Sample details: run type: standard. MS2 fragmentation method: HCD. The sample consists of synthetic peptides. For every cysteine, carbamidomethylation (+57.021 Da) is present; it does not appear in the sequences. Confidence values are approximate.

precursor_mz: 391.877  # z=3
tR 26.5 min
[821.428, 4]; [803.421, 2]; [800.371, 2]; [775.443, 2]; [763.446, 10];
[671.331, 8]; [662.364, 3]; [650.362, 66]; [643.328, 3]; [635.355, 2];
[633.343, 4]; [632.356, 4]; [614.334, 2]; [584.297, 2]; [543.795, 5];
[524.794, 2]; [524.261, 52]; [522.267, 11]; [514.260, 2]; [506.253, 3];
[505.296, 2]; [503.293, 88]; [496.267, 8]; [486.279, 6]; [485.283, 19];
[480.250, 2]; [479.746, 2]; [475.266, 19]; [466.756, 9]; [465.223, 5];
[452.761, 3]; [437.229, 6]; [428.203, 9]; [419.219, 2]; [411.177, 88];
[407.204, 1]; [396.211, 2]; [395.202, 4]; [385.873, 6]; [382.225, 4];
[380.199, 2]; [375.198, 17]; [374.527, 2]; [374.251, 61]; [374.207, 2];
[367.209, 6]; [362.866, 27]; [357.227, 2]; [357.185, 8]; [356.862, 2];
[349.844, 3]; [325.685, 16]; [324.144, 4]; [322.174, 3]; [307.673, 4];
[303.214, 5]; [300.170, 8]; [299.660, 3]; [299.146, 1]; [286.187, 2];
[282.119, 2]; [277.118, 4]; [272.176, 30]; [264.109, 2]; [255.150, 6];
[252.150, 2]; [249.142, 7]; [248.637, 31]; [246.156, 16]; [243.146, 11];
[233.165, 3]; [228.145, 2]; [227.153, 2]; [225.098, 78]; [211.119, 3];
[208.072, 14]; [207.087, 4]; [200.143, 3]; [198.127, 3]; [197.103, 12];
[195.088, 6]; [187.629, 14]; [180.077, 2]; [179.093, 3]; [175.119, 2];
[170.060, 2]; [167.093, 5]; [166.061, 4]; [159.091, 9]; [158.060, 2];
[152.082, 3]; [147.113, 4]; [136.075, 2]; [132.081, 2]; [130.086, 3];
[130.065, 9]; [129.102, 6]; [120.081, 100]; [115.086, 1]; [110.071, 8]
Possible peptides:
#1 SHWIFEARK, probability 99%
Elemental formula: C55H80N16O13 | Theoretical neutral mass: 1172.6091 Da | Share of listed intensity explained: 77% | Bonds covered: 8 of 8 | Neutral mass: 1172.609 Da | Stretches of unproven order: none
Peaks accounted for:
| m/z | ion |
|---|---|
| 120.081 | immonium F |
| 503.293 | y_4 |
| 411.177 | b_3 |
| 225.098 | b_2 |
| 650.362 | y_5 |
| 374.251 | y_3 |
| 524.261 | b_4 |
| 272.176 | int. WI-CO |
| 362.866 | y_8+++ |
| 485.283 | y_4-H2O |
| 475.266 | y_7++ |
| 325.685 | y_5++ |
| 187.629 | y_3++ |
| 197.103 | a_2 |
| 243.146 | y_4-H2O++ |
| 763.446 | y_6 |
| 159.091 | immonium W |
| 466.756 | y_7-NH3++ |
| 671.331 | b_5 |
| 110.071 | immonium H |
| 496.267 | a_4 |
| 357.185 | int. EAR |
| 300.170 | int. WI |
| 385.873 | precursor-H2O+++ |
| 437.229 | int. HWI |
| 129.102 | y_1-H2O |
| 303.214 | y_2 |
| 543.795 | y_8++ |
| 324.144 | int. HW |
| 382.225 | y_6++ |
| 147.113 | y_1 |
| 207.087 | b_2-H2O |
| 277.118 | int. FE |
| 632.356 | y_5-H2O |
| 130.086 | y_1-NH3 |
| 506.253 | b_4-H2O |
| 252.150 | y_4++ |
| 357.227 | y_3-NH3 |
| 228.145 | int. AR |
| 514.260 | b_8++ |
| 584.297 | int. HWIF |
| 800.371 | b_6 |
| 286.187 | y_2-NH3 |